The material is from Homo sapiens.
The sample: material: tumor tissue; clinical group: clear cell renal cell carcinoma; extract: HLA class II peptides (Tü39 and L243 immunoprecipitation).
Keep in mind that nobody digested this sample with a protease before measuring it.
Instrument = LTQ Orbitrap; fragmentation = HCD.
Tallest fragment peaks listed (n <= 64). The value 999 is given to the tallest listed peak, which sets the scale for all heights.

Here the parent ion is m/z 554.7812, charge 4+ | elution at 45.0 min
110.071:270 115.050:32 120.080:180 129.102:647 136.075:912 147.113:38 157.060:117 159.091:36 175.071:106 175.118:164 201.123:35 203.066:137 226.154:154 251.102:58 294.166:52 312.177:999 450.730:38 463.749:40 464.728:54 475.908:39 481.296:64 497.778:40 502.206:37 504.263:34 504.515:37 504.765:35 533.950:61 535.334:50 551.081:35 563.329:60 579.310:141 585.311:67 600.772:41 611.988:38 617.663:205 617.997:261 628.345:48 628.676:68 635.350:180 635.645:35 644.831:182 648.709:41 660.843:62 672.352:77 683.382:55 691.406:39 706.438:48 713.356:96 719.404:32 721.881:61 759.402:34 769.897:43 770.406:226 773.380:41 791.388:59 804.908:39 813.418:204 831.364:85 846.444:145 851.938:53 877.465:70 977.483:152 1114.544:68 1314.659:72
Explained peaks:
- immonium H, 110.071
- immonium Y, 136.075
- a2+, 175.071
- y1+, 175.118
- SL internal, 201.123
- b2+, 203.066
- PK internal, 226.154
- y2-H2O+, 294.166
- y2+, 312.177
- b8++, 464.728
- y11+++, 475.908
- y8++, 497.778
- y16++++, 504.263
- y16++++ isotope, 504.515
- y16++++ 2nd isotope, 504.765
- PKSLH internal, 563.329
- y9++, 579.310
- y14+++, 585.311
- y15+++, 617.663
- y15+++ isotope, 617.997
- b16+++, 635.645
- y10++, 644.831
- y11++, 713.356
- y12++, 769.897
- b7-H2O+, 773.380
- b7+, 791.388
- y13-NH3++, 804.908
- y13++, 813.418
- y14++, 877.465
Matches:
- SDYPKSLHMYANRLLDHR | 99%
PTMs: none; Chemical formula: C97H150N30O28S; Monoisotopic mass: 2215.0957 Da; Precursor mass error: +0.0 ppm; Intensity explained: 60%; Cleavages seen: 11 of 17; Taxon: Homo sapiens; Observed mass: 2215.096 Da; Residues the ladder does not order: S1-D2, A11-D16